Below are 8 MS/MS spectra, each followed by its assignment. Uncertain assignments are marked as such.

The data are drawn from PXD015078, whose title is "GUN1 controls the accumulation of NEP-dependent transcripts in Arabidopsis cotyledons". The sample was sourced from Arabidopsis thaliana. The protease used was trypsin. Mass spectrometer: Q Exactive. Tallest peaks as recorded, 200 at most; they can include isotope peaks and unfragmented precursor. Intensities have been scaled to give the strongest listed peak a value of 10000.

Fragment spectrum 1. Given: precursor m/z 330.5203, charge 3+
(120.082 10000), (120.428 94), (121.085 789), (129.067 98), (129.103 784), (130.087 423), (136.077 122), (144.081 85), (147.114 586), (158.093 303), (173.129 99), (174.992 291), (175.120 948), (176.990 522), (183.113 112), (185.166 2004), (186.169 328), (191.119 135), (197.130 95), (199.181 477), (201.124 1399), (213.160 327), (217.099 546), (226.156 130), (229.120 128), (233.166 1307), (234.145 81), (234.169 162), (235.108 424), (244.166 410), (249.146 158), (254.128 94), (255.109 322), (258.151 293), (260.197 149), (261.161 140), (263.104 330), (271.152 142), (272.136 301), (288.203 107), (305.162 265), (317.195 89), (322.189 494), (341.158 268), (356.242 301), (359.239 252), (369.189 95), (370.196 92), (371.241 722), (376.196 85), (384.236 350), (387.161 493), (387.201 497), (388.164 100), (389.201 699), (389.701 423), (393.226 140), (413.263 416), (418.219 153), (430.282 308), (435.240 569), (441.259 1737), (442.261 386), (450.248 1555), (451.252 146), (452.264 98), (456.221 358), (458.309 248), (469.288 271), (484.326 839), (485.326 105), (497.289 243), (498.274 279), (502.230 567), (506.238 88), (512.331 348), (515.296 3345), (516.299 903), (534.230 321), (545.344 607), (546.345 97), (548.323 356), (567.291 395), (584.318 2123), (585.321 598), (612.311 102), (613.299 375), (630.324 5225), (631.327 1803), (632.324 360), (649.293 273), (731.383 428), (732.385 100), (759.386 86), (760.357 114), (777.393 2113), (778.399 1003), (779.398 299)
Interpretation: VLFDS(+27.99)RPK
Conf.: good
Calculated monoisotopic mass: 988.5342 Da; Stretches of unproven order: V1-L2, S5-R6
Matched peaks: 147.114 is y1, 244.166 is y2, 515.296 is y4, 258.151 is y4(2+), 630.324 is y5, 777.393 is y6, 389.201 is y6(2+), 213.160 is b2, 129.103 is y1-18, 130.087 is y1-17, 226.156 is y2-18, 497.289 is y4-18, 498.274 is y4-17, 249.146 is y4-18(2+), 612.311 is y5-18, 613.299 is y5-17, 759.386 is y6-18, 760.357 is y6-17, 185.166 is a2, 233.166 is int LF-28, 235.108 is int FD-28, 254.128 is int S(+27.99)R-18, 261.161 is int LF, 263.104 is int FD, 272.136 is int S(+27.99)R, 369.189 is int S(+27.99)RP, 387.161 is int DS(+27.99)R, 534.230 is int FDS(+27.99)R, 120.082 is F immonium, 121.085 is F immonium isotope, 186.169 is a2 isotope, 234.169 is int LF-28 isotope, 388.164 is int DS(+27.99)R isotope, 389.701 is y6(2+) isotope, 516.299 is y4 isotope, 631.327 is y5 isotope, 778.399 is y6 isotope, 779.398 is y6 2nd isotope

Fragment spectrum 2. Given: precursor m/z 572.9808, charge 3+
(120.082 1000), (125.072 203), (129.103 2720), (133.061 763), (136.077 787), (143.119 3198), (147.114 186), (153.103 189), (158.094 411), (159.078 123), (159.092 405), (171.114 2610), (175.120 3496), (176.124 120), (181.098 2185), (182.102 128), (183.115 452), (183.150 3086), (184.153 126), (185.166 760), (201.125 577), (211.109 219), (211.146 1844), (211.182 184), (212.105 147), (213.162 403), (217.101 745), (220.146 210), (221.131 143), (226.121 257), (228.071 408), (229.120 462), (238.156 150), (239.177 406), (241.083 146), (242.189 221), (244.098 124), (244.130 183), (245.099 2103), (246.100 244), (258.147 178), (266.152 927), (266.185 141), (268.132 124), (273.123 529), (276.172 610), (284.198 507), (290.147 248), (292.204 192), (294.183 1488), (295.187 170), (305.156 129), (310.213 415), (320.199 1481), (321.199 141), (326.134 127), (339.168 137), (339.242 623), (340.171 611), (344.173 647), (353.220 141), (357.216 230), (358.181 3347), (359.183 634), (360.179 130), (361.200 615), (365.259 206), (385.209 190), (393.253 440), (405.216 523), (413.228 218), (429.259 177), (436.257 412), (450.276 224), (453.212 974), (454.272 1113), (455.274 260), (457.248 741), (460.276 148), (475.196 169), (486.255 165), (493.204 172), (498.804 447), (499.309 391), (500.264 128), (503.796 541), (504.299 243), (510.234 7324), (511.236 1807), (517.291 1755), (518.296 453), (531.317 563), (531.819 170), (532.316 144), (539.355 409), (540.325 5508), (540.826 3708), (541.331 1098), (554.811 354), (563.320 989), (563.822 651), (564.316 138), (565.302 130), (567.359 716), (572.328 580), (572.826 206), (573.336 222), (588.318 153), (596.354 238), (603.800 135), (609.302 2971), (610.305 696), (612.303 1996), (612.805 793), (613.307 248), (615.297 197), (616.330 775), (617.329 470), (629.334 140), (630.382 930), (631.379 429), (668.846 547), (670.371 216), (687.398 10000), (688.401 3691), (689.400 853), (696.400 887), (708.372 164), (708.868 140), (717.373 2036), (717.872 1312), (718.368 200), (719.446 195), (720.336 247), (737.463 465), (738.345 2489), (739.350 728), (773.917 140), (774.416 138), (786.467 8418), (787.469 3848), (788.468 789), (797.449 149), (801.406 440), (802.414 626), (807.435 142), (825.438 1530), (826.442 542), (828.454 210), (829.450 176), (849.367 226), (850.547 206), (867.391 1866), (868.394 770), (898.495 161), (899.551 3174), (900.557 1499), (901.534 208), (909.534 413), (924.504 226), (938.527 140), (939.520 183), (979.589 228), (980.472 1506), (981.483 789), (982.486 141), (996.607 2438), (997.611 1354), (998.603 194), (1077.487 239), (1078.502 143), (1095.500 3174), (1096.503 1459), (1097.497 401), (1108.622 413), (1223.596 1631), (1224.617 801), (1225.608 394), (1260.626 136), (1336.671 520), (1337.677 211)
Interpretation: GLLPLKDIEEVGYDR
Conf.: firm
Calculated monoisotopic mass: 1715.9094 Da; Stretches of unproven order: G1-L2
Matched peaks: 175.120 is y1, 290.147 is y2, 453.212 is y3, 510.234 is y4, 609.302 is y5, 305.156 is y5(2+), 738.345 is y6, 867.391 is y7, 980.472 is y8, 1095.500 is y9, 1223.596 is y10, 612.303 is y10(2+), 1336.671 is y11, 668.846 is y11(2+), 717.373 is y12(2+), 773.917 is y13(2+), 171.114 is b2, 284.198 is b3, 737.463 is b7, 850.547 is b8, 979.589 is b9, 1108.622 is b10, 158.094 is y1-17, 273.123 is y2-17, 493.204 is y4-17, 720.336 is y6-18, 1077.487 is y9-18, 708.372 is y12-18(2+), 153.103 is b2-18, 266.185 is b3-18, 719.446 is b7-18, 143.119 is a2, 339.242 is int PLK, 357.216 is int LKD, 454.272 is int PLKD, 486.255 is int KDIE, 696.400 is int PLKDIE, 136.077 is Y immonium, 176.124 is y1 isotope, 455.274 is int PLKD isotope, 511.236 is y4 isotope, 610.305 is y5 isotope, 612.805 is y10(2+) isotope, 613.307 is y10(2+) 2nd isotope, 708.868 is y12-18(2+) isotope, 717.872 is y12(2+) isotope, 718.368 is y12(2+) 2nd isotope, 739.350 is y6 isotope, 774.416 is y13(2+) isotope, 868.394 is y7 isotope, 981.483 is y8 isotope, 982.486 is y8 2nd isotope, 1096.503 is y9 isotope, 1097.497 is y9 2nd isotope, 1337.677 is y11 isotope

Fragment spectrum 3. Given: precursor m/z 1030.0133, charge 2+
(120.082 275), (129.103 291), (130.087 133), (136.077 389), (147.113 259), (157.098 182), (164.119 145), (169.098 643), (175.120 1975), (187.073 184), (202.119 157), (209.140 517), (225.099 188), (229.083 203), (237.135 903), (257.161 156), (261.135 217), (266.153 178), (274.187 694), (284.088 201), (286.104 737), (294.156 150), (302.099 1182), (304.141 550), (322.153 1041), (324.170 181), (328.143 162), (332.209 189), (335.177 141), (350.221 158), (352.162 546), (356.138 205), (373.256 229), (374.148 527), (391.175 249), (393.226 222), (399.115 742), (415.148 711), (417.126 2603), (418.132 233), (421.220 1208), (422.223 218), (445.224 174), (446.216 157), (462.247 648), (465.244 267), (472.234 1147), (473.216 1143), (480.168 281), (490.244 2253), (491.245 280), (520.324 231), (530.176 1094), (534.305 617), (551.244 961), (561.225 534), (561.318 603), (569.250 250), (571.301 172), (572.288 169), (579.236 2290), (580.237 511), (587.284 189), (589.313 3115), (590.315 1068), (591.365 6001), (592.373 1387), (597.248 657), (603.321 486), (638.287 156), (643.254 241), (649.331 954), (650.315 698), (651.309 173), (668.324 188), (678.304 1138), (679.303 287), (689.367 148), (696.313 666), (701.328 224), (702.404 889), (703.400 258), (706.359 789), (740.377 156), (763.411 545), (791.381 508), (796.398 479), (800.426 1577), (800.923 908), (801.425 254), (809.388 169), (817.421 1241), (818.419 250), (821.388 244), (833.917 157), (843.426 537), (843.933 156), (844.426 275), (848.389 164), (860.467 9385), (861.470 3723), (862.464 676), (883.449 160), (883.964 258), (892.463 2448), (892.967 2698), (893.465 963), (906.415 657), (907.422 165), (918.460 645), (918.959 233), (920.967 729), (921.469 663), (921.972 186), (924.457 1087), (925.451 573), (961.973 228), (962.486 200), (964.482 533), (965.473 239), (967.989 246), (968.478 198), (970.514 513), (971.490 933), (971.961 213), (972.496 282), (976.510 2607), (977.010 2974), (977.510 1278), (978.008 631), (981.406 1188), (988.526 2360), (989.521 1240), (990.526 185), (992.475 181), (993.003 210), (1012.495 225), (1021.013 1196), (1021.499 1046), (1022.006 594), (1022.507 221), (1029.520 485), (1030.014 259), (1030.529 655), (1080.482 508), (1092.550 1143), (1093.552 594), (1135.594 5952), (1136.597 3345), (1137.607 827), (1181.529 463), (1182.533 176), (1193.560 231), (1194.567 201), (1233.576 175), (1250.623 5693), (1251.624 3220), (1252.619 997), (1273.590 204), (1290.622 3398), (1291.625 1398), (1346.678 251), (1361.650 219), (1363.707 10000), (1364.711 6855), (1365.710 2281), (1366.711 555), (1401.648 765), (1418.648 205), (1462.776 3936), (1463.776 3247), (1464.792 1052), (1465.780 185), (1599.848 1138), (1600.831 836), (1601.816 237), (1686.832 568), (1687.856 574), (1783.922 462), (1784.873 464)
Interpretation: no reliable match

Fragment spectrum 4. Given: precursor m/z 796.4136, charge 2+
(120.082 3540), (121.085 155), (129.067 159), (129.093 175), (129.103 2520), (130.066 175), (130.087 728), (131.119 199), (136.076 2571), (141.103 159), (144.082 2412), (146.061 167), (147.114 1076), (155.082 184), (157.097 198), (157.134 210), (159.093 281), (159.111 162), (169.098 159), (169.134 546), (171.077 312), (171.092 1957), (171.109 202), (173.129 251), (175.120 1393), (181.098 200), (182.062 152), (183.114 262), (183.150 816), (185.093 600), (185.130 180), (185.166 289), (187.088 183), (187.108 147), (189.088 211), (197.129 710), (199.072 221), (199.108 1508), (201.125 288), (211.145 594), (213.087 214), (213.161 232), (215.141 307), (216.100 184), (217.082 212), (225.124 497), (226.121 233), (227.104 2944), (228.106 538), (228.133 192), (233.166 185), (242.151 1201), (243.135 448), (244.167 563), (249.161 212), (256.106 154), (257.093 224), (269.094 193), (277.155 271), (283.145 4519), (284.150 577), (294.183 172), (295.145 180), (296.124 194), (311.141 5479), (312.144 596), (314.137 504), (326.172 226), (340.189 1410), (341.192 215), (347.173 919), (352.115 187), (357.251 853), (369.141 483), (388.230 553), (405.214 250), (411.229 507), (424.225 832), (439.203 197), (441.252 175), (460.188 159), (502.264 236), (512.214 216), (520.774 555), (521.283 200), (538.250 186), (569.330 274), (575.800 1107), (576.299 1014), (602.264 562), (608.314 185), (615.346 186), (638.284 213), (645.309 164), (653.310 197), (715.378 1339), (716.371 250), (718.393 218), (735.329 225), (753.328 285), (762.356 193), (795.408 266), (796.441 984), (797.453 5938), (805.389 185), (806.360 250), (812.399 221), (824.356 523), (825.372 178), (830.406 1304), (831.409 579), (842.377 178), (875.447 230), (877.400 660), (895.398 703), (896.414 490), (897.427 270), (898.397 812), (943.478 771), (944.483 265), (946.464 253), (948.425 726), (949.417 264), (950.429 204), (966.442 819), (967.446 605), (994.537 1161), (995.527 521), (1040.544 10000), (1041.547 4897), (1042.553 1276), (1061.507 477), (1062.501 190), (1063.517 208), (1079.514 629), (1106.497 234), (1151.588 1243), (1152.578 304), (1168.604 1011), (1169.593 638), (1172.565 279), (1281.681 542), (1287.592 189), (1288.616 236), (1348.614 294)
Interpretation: FYIQPLS(+27.99)PTEAAAR
Conf.: good
Calculated monoisotopic mass: 1590.8042 Da; Stretches of unproven order: F1-Y2, P5-L6, P8-E10
Matched peaks: 175.120 is y1, 388.230 is y4, 715.378 is y7, 830.406 is y8, 1040.544 is y10, 520.774 is y10(2+), 1168.604 is y11, 1281.681 is y12, 311.141 is b2, 424.225 is b3, 812.399 is y8-18, 575.800 is y11-18(2+), 283.145 is a2, 181.098 is int PT-18, 183.150 is int PL-28, 185.093 is int S(+27.99)P-28, 199.108 is int PT, 211.145 is int PL, 213.087 is int S(+27.99)P, 226.121 is int QP, 242.151 is int IQ, 249.161 is int YI-28, 277.155 is int YI, 296.124 is int S(+27.99)PT-18, 314.137 is int S(+27.99)PT, 326.172 is int PLS(+27.99), 405.214 is int YIQ, 120.082 is F immonium, 136.076 is Y immonium, 121.085 is F immonium isotope, 284.150 is a2 isotope, 312.144 is b2 isotope, 576.299 is y11-18(2+) isotope, 831.409 is y8 isotope, 1041.547 is y10 isotope, 1042.553 is y10 2nd isotope

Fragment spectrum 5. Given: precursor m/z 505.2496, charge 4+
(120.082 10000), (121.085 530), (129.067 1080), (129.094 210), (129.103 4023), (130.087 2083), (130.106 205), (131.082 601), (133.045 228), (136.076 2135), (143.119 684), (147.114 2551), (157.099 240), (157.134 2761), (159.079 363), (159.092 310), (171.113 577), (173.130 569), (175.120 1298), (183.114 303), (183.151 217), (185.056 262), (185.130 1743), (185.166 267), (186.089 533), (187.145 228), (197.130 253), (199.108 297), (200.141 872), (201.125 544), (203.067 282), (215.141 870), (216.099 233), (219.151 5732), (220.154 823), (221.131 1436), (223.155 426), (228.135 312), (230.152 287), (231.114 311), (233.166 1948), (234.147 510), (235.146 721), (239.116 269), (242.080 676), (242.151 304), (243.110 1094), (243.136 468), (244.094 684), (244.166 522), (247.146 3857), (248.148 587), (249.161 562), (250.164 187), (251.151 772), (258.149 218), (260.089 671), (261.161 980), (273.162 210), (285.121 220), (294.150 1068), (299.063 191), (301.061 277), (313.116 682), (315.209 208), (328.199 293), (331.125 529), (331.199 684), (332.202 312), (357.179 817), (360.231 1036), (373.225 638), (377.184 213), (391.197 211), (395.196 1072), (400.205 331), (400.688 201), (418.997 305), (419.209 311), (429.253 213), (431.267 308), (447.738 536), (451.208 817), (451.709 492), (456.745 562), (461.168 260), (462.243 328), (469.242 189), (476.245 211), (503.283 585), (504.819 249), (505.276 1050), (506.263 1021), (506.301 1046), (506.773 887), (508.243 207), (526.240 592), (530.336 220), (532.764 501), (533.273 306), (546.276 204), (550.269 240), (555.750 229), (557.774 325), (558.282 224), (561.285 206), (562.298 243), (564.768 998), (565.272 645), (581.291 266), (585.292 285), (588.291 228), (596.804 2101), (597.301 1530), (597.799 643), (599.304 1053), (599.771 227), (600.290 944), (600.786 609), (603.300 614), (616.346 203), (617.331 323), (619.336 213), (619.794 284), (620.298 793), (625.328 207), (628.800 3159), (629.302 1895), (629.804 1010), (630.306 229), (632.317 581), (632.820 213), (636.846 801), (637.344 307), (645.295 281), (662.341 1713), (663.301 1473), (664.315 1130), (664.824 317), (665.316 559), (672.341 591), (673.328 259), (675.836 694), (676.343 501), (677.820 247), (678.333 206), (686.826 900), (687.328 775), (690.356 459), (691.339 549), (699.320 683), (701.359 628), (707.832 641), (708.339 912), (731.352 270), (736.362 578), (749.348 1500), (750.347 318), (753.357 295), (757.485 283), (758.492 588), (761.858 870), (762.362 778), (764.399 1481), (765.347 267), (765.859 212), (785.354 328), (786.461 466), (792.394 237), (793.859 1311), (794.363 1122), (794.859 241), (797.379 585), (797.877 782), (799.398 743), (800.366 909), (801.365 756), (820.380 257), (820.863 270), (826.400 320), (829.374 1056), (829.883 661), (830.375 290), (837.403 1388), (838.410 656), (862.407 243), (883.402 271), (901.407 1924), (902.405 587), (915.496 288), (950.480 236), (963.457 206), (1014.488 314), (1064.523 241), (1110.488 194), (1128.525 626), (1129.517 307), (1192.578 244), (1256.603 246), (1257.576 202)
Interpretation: VFLAGDSAGANITHHMTM(+15.99)K at M+1
Conf.: firm
Calculated monoisotopic mass: 2015.9557 Da; Stretches of unproven order: V1-F2
Matched peaks: 147.114 is y1, 294.150 is y2, 395.196 is y3, 526.240 is y4, 663.301 is y5, 800.366 is y6, 400.688 is y6(2+), 901.407 is y7, 451.208 is y7(2+), 1014.488 is y8, 1128.525 is y9, 564.768 is y9(2+), 600.290 is y10(2+), 1256.603 is y11, 628.800 is y11(2+), 664.315 is y12(2+), 707.832 is y13(2+), 765.347 is y14(2+), 793.859 is y15(2+), 829.374 is y16(2+), 247.146 is b2, 360.231 is b3, 431.267 is b4, 690.356 is b7, 862.407 is b17(2+), 129.103 is y1-18, 130.087 is y1-17, 230.152 is y2-64, 331.199 is y3-64, 377.184 is y3-18, 462.243 is y4-64, 599.304 is y5-64, 645.295 is y5-18, 736.362 is y6-64, 837.403 is y7-64, 883.402 is y7-18, 419.209 is y7-64(2+), 596.804 is y11-64(2+), 619.794 is y11-18(2+), 620.298 is y11-17(2+), 632.317 is y12-64(2+), 675.836 is y13-64(2+), 699.320 is y13-17(2+), 761.858 is y15-64(2+), 785.354 is y15-17(2+), 797.379 is y16-64(2+), 820.380 is y16-18(2+), 820.863 is y16-17(2+), 672.341 is b7-18, 219.151 is a2, 129.067 is int AG, 131.082 is int SA-28, 157.134 is int LA-28, 159.079 is int SA, 185.056 is int DS-18, 185.130 is int LA, 186.089 is int AN, 187.145 is int IT-28, 197.130 is int IT-18, 200.141 is int NI-28, 203.067 is int DS, 215.141 is int IT, 216.099 is int SAG, 228.135 is int NI, 233.166 is int FL-28, 239.116 is int TH, 242.080 is int GDS-18, 242.151 is int LAG, 243.110 is int GAN, 244.094 is int AGD, 260.089 is int GDS, 261.161 is int FL, 331.125 is int AGDS, 357.179 is int LAGD, 120.082 is F immonium, 121.085 is F immonium isotope, 130.106 is y1-18 isotope, 220.154 is a2 isotope, 248.148 is b2 isotope, 332.202 is y3-64 isotope, 451.709 is y7(2+) isotope, 565.272 is y9(2+) isotope, 597.301 is y11-64(2+) isotope, 597.799 is y11-64(2+) 2nd isotope, 600.786 is y10(2+) isotope, 629.302 is y11(2+) isotope, 629.804 is y11(2+) 2nd isotope, 630.306 is y11(2+) 3rd isotope, 632.820 is y12-64(2+) isotope, 676.343 is y13-64(2+) isotope, 708.339 is y13(2+) isotope, 762.362 is y15-64(2+) isotope, 794.363 is y15(2+) isotope, 794.859 is y15(2+) 2nd isotope, 797.877 is y16-64(2+) isotope, 801.365 is y6 isotope, 829.883 is y16(2+) isotope, 838.410 is y7-64 isotope, 902.405 is y7 isotope

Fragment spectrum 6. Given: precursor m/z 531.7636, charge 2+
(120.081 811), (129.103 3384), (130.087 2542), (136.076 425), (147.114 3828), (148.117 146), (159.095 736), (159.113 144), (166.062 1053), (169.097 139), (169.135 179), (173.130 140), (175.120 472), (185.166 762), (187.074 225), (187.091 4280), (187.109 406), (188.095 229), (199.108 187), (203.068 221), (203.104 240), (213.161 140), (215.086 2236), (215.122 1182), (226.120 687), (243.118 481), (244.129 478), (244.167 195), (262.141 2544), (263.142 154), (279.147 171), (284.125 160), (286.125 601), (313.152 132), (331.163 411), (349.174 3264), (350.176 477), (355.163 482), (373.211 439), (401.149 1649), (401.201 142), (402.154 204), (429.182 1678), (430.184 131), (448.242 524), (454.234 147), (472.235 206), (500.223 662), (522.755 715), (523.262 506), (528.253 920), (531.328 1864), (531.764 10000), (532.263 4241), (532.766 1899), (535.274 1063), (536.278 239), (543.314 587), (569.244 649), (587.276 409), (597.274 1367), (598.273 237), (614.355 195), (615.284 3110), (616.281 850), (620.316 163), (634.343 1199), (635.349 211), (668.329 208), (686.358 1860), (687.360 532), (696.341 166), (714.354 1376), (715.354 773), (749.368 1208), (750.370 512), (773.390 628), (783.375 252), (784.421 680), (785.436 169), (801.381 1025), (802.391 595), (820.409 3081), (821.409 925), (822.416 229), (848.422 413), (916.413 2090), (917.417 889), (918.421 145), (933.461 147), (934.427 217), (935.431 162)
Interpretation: no reliable match

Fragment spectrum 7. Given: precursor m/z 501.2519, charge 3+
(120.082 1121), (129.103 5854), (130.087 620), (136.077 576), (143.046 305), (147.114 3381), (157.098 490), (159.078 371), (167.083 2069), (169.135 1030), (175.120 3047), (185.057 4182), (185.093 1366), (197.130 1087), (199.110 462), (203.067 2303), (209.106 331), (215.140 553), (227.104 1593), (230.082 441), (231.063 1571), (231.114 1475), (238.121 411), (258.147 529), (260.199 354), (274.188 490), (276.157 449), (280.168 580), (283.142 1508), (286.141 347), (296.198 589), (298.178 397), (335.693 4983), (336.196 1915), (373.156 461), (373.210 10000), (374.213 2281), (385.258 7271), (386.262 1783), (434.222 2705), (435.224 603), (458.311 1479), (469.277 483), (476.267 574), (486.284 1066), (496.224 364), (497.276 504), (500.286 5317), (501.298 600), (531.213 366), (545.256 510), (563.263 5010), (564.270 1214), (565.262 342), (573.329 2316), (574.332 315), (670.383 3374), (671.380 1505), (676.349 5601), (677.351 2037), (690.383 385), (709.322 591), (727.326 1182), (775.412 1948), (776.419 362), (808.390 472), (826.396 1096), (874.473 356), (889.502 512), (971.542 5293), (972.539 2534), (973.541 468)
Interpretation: DDN(+0.98)GKPVVLEC(+57.02)VR
Conf.: good
Calculated monoisotopic mass: 1500.7242 Da; Stretches of unproven order: N3-K5
Matched peaks: 175.120 is y1, 274.188 is y2, 434.222 is y3, 563.263 is y4, 676.349 is y5, 775.412 is y6, 874.473 is y7, 971.542 is y8, 231.063 is b2, 531.213 is b5, 727.326 is b7, 826.396 is b8, 545.256 is y4-18, 709.322 is b7-18, 808.390 is b8-18, 203.067 is a2, 296.198 is int PVV, 435.224 is y3 isotope, 564.270 is y4 isotope, 677.351 is y5 isotope, 776.419 is y6 isotope, 972.539 is y8 isotope, 973.541 is y8 2nd isotope

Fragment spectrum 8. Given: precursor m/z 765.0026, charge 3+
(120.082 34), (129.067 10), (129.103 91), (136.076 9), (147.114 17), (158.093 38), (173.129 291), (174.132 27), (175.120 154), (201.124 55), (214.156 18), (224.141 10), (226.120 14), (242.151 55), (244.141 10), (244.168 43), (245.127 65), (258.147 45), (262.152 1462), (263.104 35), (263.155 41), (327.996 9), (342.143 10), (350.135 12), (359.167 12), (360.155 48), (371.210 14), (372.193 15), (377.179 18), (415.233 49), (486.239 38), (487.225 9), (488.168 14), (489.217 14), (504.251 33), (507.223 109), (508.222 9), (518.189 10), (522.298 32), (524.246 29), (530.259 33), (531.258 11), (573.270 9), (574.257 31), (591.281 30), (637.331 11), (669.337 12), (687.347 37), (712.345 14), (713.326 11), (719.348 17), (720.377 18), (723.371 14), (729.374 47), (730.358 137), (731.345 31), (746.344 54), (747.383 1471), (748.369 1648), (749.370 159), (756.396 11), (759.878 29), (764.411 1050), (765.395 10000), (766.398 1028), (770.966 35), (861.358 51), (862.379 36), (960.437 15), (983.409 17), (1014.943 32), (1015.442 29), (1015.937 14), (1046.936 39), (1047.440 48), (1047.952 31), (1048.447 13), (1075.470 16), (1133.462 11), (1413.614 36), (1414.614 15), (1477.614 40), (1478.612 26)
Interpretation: SIGAEDDKPSAM(+15.99)DVDSEN(+0.98)GNPK
Conf.: good
Calculated monoisotopic mass: 2291.9700 Da; Stretches of unproven order: S1-I2, A4-K8, P9-M12, S16-E17, G19-N20
Matched peaks: 147.114 is y1, 244.168 is y2, 415.233 is y4, 530.259 is y5, 746.344 is y7, 861.358 is y8, 960.437 is y9, 1075.470 is y10, 1477.614 is y14, 1046.936 is y20(2+), 201.124 is b2, 258.147 is b3, 129.103 is y1-18, 1413.614 is y14-64, 1014.943 is y20-64(2+), 173.129 is a2, 174.132 is a2 isotope, 531.258 is y5 isotope, 1015.442 is y20-64(2+) isotope, 1015.937 is y20-64(2+) 2nd isotope, 1047.440 is y20(2+) isotope, 1414.614 is y14-64 isotope, 1478.612 is y14 isotope